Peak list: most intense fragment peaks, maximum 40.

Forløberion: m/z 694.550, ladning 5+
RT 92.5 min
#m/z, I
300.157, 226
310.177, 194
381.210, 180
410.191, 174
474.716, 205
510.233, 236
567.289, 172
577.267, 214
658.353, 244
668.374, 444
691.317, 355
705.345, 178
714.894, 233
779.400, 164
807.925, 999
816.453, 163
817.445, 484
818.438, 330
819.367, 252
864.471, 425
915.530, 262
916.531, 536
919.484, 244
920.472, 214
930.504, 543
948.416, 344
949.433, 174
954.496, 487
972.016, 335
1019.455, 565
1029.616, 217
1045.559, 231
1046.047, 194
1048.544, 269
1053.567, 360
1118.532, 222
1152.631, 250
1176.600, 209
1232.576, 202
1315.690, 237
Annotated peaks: 310.177 [y(2) +YK], 381.210 [y(3) +A], 567.289 [y(4) +W], 817.445 [y(6) +HL], 954.496 [y(7) +H], 1053.567 [y(8) +V], 1152.631 [y(9) +V], 1315.690 [y(10) +Y], 658.353 [y(10)^2], 714.894 [y(11)^2 +L], 807.925 [y(13)^2 +GE], 864.471 [y(14)^2 +I], 972.016 [y(16)^2 +SQ], 1045.559 [y(17)^2 +F], 577.267 [b(4)], 691.317 [b(5) +N], 819.367 [b(6) +Q], 410.191 [b(6)^2], 948.416 [b(7) +E], 474.716 [b(7)^2], 1019.455 [b(8) +A], 510.233 [b(8)^2], 1118.532 [b(9) +V], 1232.576 [b(11) +GG], 919.484 [y(15)-18^2], 300.157 [int EAV]
Candidate: YRQENQEAVGGFFSQIGELYVVHHLWAYK - confident, 99%
Species: Homo sapiens | Precursor neutral mass: 3467.714 Da | Residues whose order the peaks leave open: Y1-E4, S14-Q15, G17-E18, H24-L25, Y28-K29

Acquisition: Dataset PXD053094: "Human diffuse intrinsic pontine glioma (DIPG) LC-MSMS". Source organism: Homo sapiens. Sample details: material: anti-Flag immunoprecipitate from whole-cell lysate; extract: Flag affinity pull-down, SDS-PAGE gel bands. The proteins were cleaved with trypsin. Instrument and fragmentation method: Q Exactive HF, HCD.